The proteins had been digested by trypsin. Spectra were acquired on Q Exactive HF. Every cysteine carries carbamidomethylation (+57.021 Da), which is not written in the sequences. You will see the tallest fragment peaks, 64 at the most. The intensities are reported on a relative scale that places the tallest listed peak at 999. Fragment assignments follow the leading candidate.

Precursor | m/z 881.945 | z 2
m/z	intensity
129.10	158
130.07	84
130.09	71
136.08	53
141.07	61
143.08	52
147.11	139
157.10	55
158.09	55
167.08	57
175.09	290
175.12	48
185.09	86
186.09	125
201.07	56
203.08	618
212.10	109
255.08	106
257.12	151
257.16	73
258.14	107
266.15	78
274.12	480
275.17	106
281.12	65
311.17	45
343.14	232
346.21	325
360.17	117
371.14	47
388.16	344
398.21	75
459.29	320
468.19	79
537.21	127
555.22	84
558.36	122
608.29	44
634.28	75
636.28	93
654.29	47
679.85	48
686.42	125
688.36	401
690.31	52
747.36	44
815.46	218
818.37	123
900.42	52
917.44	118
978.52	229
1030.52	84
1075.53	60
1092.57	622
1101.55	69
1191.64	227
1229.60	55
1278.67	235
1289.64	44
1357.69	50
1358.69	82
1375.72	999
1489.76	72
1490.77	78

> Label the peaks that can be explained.
* 147.11 = y1 +K
* 275.17 = y2 +Q
* 346.21 = y3 +A
* 459.29 = y4 +L
* 558.36 = y5 +V
* 686.42 = y6 +Q
* 815.46 = y7 +E
* 978.52 = y8 +Y
* 1092.57 = y9 +N
* 1191.64 = y10 +V
* 1278.67 = y11 +S
* 1375.72 = y12 +P
* 688.36 = y12^2
* 1489.76 = y13 +N
* 203.08 = b2 +MA
* 274.12 = b3 +A
* 388.16 = b4 +N
* 129.10 = y1-18
* 130.09 = y1-17
* 257.16 = y2-18
* 258.14 = y2-17
* 1075.53 = y9-17
* 1358.69 = y12-17
* 679.85 = y12-17^2
* 371.14 = b4-17
* 468.19 = b5-17
* 555.22 = b6-17
* 654.29 = b7-17
* 175.09 = a2
* 360.17 = a4
* 143.08 = int AA
* 157.10 = int PS-28
* 158.09 = int AN-28
* 167.08 = int PS-18
* 185.09 = int PS
* 186.09 = int AN
* 212.10 = int NP
* 257.12 = int AAN
* 398.21 = int NPSV
* 690.31 = int PSVNYE
* 136.08 = immonium Y

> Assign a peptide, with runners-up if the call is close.
MAANPSVNYEQVLAQK
Confidence in the match: 99%
Other possibilities: n/a